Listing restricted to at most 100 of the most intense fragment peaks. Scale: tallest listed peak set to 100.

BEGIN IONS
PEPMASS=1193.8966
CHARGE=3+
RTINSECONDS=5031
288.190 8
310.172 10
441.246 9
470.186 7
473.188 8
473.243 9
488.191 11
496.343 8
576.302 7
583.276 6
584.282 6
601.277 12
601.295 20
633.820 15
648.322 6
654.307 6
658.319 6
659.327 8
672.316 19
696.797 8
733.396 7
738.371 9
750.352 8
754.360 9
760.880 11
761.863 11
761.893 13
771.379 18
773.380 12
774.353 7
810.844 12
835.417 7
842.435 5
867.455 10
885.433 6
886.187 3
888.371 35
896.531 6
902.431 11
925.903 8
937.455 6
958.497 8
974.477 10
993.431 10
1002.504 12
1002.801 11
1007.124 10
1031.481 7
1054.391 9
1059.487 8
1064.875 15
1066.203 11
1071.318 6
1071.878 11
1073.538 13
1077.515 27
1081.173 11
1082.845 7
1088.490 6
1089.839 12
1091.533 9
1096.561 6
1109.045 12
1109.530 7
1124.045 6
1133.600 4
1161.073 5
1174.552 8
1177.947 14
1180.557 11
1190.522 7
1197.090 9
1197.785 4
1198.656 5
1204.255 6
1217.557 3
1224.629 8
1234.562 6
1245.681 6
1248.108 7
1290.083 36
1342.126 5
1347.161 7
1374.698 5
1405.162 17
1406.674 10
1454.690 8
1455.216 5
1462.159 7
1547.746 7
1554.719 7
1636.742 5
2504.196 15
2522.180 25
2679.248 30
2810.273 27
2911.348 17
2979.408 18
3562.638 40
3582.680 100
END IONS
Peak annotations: [(1290.083, "y22²⁺"), (888.371, "y7"), (2522.180, "b22"), (601.295, "y4"), (672.316, "b6"), (771.379, "b7"), (2979.408, "b27"), (1405.162, "y24²⁺"), (2504.196, "b22-H2O"), (601.277, "b5"), (760.880, "b13²⁺"), (488.191, "b4"), (902.431, "b8"), (310.172, "y2"), (473.243, "y3"), (754.360, "b7-NH3"), (1454.690, "y25²⁺"), (470.186, "b4-H2O"), (584.282, "y4-NH3"), (583.276, "b5-H2O"), (658.319, "y5"), (654.307, "b6-H2O"), (1217.557, "b11")]
Possible identities:
  ETQELAVMVDTFRPLMVTEEAMGLDDGQYYK - 90%
PTMs: none | Calculated monoisotopic mass: 3578.6619 Da | Precursor mass error: +1.7 ppm | Explained intensity: 28% | Residues the ladder does not order: E1-E4, D10-T11, F12-R13, P14-M22, G23-L24, Y30-K31

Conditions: Organism(s): Flavobacterium johnsoniae. The sample: medium: CYE medium. The digestion used trypsin. The spectra were recorded on timsTOF Pro.